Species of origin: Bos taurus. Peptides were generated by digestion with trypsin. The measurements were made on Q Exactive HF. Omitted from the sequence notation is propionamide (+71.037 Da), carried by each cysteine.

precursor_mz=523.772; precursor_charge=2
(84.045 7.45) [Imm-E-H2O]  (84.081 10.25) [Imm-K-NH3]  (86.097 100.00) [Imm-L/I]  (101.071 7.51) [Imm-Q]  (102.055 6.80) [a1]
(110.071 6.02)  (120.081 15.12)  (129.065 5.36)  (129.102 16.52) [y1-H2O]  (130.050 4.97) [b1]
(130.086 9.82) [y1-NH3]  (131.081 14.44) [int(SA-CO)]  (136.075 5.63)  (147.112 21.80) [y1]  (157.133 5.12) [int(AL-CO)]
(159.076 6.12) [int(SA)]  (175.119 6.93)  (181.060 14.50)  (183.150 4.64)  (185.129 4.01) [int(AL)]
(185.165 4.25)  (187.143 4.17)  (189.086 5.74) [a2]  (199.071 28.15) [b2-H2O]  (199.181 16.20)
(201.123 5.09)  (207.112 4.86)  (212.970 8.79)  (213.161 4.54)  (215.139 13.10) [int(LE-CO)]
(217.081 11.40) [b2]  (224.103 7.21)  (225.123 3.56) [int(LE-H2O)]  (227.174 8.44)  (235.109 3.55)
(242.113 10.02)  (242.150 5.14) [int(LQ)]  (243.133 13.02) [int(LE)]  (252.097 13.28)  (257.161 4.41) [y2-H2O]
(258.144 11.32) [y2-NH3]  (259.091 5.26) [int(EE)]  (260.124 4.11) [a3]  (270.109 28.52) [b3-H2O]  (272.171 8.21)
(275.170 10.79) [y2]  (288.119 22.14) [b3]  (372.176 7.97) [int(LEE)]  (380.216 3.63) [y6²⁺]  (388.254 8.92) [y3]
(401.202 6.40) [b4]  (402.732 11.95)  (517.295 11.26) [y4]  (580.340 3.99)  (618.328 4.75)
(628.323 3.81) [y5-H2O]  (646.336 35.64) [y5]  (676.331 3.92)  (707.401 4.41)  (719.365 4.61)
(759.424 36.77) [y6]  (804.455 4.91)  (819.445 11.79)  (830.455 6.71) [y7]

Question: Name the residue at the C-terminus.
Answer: Lysine, symbol K.

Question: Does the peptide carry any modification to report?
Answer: Yes, the peptide has acetylation on the N-terminus.

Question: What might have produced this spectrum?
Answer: [Acetyl]-SSALEELQK
Estimated confidence: 99%

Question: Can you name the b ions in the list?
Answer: b1, b2, b3 and b4.

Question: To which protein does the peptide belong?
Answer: Calcyclin-binding protein (CACYBP, Q3T168), residues 2 to 10.

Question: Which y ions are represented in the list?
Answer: y1, y2, y3, y4, y5, y6 and y7.

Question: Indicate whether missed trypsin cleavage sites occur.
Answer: None present.